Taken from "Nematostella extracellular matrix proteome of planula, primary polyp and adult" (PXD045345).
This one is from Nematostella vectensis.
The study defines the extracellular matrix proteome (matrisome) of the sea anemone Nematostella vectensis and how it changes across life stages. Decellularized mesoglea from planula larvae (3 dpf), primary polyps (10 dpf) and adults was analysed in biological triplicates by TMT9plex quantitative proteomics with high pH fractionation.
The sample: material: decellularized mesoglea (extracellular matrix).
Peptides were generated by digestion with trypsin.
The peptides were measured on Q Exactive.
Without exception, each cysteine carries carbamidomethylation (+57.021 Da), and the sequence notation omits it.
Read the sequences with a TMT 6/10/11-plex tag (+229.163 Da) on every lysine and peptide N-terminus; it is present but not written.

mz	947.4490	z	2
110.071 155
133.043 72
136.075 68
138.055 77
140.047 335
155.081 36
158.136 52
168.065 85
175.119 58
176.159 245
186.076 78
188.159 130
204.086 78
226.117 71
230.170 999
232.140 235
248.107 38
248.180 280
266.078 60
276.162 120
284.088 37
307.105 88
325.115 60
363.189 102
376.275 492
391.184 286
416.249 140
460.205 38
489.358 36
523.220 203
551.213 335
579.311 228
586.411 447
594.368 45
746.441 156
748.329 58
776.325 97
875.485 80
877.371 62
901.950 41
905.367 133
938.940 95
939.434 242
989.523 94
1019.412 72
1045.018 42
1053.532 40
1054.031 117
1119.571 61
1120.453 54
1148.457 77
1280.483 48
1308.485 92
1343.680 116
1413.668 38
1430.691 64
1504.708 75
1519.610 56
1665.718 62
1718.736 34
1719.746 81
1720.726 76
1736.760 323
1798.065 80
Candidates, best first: {"CCPQ(+0.98)ENECPLK": "very likely"}
Modified residues: deamidation on Q4 | Intensity explained: 37% | Bond coverage: 7 of 10 | Precursor neutral mass: 1892.883 Da | Order not shown by the fragments: C1-Q4
Interpreted peaks:
  376.275 y1
  489.358 y2
  586.411 y3
  746.441 y4
  875.485 y5
  989.523 y6
  776.325 b4
  905.367 b5
  1019.412 b6
  1148.457 b7
  1308.485 b8
  748.329 a4
  877.371 a5
  1120.453 a7
  1280.483 a8
  938.940 precursor-NH3 2+
  133.043 imm C(cam)
  230.170 whole tag